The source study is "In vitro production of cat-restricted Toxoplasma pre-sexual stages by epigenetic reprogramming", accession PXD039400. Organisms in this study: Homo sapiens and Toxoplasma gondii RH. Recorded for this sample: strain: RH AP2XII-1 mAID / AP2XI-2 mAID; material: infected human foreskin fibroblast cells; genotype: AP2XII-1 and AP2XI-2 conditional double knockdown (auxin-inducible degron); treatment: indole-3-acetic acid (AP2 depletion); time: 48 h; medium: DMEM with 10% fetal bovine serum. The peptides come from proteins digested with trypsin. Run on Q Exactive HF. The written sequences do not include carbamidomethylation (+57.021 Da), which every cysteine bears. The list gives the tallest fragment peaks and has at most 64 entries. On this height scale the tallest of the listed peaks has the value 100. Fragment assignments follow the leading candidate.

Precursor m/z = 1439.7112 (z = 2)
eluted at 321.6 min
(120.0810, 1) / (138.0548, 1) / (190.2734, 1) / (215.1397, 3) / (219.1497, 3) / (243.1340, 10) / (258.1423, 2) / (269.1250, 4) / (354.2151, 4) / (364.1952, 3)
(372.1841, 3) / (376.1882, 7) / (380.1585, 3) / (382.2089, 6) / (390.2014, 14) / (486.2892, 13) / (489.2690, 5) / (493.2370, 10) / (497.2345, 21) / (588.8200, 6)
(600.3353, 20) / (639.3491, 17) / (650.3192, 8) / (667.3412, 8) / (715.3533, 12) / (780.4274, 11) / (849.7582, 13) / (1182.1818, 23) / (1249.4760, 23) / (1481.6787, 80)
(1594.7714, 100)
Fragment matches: 486.2892: y4; 600.3353: y5; 1481.6787: y12; 1594.7714: y13; 243.1340: b2; 390.2014: b3; 489.2690: b4; 715.3533: b6; 258.1423: y2-H2O; 215.1397: a2; 269.1250: internal PGN; 376.1882: internal EFV; 382.2089: internal PGNI; 497.2345: internal PGNID; 120.0810: Imm-F
Peptide call: LEFVEPGNIDGILFQDTFQDNPLEK
Probability: 0.90
Chemical formula: C131H196N30O43 | Monoisotopic mass: 2877.4073 Da | Precursor error: +0.2 ppm | From protein: Calnexin, putative (BN1205_094400, B6KAA0)